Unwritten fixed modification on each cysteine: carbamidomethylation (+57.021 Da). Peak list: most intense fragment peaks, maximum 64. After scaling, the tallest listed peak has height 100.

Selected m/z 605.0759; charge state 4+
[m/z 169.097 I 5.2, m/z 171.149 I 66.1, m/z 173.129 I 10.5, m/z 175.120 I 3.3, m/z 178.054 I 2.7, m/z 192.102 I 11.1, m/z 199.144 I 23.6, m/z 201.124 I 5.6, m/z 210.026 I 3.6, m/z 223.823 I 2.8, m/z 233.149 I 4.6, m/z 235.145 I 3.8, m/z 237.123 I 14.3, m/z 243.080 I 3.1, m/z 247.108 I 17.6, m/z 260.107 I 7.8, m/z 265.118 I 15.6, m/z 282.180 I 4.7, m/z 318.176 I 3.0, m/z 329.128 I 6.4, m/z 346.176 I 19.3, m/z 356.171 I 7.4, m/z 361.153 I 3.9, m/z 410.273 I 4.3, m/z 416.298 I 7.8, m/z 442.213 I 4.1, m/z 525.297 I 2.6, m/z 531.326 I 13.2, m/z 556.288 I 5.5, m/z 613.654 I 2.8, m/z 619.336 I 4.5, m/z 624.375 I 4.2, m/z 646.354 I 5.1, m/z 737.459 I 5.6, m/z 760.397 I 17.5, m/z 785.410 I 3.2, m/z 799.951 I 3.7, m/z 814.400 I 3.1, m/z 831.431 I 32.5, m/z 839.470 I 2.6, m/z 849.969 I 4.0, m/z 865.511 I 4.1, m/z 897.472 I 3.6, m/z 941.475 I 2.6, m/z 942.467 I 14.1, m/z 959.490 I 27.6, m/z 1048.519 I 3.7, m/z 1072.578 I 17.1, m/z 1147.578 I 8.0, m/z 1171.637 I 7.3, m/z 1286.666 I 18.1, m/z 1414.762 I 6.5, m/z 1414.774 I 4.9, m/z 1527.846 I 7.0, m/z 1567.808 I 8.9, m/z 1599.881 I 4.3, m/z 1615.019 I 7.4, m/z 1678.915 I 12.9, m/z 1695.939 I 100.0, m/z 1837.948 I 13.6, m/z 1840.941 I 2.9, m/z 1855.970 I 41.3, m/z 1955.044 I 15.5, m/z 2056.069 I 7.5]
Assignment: VVYTVCPALKDVIQANDDRLK (confident)
Mods: only the fixed ones
Chemical formula: C106H177N29O33S
Calculated mass: 2416.2784 Da
Mass error: -1.6 ppm
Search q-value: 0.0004
Protein: Multisite-specific tRNA:(cytosine-C(5))-methyltransferase (NCL1, P38205)
Organism: Saccharomyces cerevisiae
Stretches of unproven order: R19-K21
What each peak is:
ion	m/z
int(PA)	169.097
a2+	171.149
int(TV-CO)	173.129
b2+	199.144
int(TV)	201.124
int(YT-CO)	237.123
int(YT-H2O)	247.108
int(VC)	260.107
int(YT)	265.118
int(PAL)	282.180
int(CPA)	329.128
int(TVC)	361.153
int(PALK)	410.273
y3+	416.298
int(CPAL)	442.213
y4+	531.326
y16+++	619.336
int(PALKDV)	624.375
y5+	646.354
y6+	760.397
b14-NH3++	785.410
y14++	799.951
y7-NH3+	814.400
y7+	831.431
y15-H2O++	839.470
y8-H2O+	941.475
y8-NH3+	942.467
y8+	959.490
y9+	1072.578
y10+	1171.637
y11+	1286.666
y12+	1414.762
y13+	1527.846
y15-NH3+	1678.915
y15+	1695.939
y16-H2O+	1837.948
y16+	1855.970
y17+	1955.044
y18+	2056.069

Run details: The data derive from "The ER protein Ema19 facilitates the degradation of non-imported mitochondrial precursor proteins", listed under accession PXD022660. The study's record names Chlamydomonas reinhardtii and Saccharomyces cerevisiae. Experimental condition: material: cell lysate; medium: full medium with 2% glucose; extract: GFP-Trap co-immunoprecipitation, on-bead tryptic digest. Protein digestion was performed with trypsin. Instrument | Q Exactive HF. Where isotope peaks gave a fragment's charge, it was converted to its singly charged m/z.